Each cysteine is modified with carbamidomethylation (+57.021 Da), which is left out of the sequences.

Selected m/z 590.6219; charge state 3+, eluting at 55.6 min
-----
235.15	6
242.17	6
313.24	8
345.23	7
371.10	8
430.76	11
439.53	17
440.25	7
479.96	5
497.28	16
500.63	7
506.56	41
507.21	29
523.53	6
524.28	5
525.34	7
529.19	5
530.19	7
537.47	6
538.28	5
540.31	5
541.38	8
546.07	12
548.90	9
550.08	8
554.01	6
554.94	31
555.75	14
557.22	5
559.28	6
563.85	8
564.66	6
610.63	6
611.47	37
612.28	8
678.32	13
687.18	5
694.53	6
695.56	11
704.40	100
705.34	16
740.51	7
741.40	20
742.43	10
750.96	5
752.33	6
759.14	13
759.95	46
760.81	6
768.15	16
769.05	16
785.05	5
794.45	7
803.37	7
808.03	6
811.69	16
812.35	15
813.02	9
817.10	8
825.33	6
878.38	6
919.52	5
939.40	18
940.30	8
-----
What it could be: {"FSQWLDDHPSEK[Label:2H(4)]DR[Label:13C(6)]": "99%"}
Elemental formula: C71[13C]6H106[2H]4N22O26; Mass error: +1.4 ppm; Intensity explained: 36%; Cleavages seen: 10 of 13; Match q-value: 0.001; Source protein: Conserved oligomeric Golgi complex subunit 5 (COG5, Q9UP83); Location: 805-818; Organism: Homo sapiens; Neutral mass: 1768.844 Da; Stretches of unproven order: E11-R14
Explained peaks: 557.22 -> y4, 741.40 -> y6 +PS, 878.38 -> y7 +H, 497.28 -> y8++ +D, 554.94 -> y9++ +D, 611.47 -> y10++ +L, 704.40 -> y11++ +W, 812.35 -> y13++ +SQ, 235.15 -> b2 +FS, 563.85 -> b9++, 540.31 -> y4-NH3, 430.76 -> y7-H2O++, 695.56 -> y11-H2O++, 345.23 -> b3-H2O, 742.43 -> y6 M+1

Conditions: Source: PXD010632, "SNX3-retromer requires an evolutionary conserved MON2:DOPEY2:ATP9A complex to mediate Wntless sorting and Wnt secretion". The material is from Homo sapiens. Conditions of this sample: strain: RPE-1; material: cell lysate; extract: GFP nanotrap immunoprecipitation; silac channels: GFP (light), GFP-SNX3 (medium), GFP-SNX12 (heavy). Digestion was done with trypsin. Precursors were fragmented using CID; instrument: LTQ Orbitrap Velos. Low-resolution MS/MS; allow 0.5 m/z on fragment masses.